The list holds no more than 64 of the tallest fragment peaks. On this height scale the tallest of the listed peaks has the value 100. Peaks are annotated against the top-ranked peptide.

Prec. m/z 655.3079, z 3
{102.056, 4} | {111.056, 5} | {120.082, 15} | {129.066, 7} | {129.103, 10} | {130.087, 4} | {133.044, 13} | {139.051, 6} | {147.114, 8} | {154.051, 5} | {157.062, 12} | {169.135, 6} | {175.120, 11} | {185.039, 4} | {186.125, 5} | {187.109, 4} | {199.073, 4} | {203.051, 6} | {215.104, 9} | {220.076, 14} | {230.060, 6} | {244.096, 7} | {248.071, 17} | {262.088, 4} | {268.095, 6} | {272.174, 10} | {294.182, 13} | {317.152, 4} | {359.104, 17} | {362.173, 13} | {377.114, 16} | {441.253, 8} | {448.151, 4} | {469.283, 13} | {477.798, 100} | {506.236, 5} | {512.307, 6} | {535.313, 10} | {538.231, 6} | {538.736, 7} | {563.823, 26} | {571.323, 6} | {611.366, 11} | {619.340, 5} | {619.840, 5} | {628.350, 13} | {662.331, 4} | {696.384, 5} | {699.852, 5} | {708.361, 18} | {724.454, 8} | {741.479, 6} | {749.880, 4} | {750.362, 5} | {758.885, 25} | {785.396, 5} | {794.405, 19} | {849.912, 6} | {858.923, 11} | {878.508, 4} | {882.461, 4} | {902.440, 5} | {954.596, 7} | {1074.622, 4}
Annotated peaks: y1 +R = 175.120; y2 +P = 272.174; y6 = 741.479; y8 +NV = 954.596; y8++ = 477.798; y9++ +N(+0.98) = 535.313; y10++ +G = 563.823; y11++ +E = 628.350; y12++ +C(+57.02) = 708.361; y13++ +T = 758.885; y14++ +A = 794.405; y15++ +E = 858.923; y16++ +S = 902.440; b2 +C(+57.02)S = 248.071; b3 +E = 377.114; b4 +A = 448.151; y5-NH3 = 611.366; y6-NH3 = 724.454; y8-NH3++ = 469.283; y11-H2O++ = 619.340; y12-NH3++ = 699.852; y13-H2O++ = 749.880; y13-NH3++ = 750.362; y14-H2O++ = 785.396; y15-H2O++ = 849.912; b2-H2O = 230.060; b3-H2O = 359.104; a1 = 133.044; a2 = 220.076; internal TC(+57.02) = 262.088; immonium E = 102.056; y11-H2O++ isotope = 619.840
Proposed peptide: C(+57.02)SEATC(+57.02)EGN(+0.98)NVISLRPR (confidence 98%)
Error: +6.7 ppm
Intensity explained: 67%
Backbone bonds with an ion: 12 of 16
Protein: Mucin-5AC (MUC5AC, P98088)
Position in protein: 4870-4886

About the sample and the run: The sample is from Homo sapiens. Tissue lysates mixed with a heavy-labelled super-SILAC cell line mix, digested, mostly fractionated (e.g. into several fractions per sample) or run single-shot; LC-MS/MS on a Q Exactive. Experimental condition: material: cell line. Ions fragmented via HCD.